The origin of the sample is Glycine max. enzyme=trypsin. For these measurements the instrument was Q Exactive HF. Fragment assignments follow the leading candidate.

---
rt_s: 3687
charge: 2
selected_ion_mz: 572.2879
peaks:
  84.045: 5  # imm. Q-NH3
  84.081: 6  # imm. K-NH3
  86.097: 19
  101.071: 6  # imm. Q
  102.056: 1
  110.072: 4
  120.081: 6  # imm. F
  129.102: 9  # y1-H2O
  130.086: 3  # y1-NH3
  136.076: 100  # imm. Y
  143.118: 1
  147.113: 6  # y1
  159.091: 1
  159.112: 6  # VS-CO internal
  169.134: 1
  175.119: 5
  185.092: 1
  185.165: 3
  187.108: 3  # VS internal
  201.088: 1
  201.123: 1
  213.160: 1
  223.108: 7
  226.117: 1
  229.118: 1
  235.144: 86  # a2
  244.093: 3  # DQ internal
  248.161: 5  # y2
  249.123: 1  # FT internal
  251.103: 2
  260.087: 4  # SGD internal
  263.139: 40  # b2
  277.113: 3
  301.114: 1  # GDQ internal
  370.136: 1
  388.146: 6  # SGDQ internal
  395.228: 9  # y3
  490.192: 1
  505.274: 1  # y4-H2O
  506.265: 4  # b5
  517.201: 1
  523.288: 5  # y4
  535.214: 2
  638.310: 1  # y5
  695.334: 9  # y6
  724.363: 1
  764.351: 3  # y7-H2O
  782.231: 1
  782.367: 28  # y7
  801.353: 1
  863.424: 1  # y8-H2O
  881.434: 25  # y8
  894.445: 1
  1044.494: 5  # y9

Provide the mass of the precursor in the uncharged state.
1142.561 Da, from (m/z − 1.00728) × 2.

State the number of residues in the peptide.
The peptide is 10 residues long.

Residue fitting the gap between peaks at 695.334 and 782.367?
The spacing comes out at 87.033. That corresponds to serine (S), residue mass 87.032.

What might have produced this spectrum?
{"VYVSGDQFTK": 0.99}

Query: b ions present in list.
b2 and b5.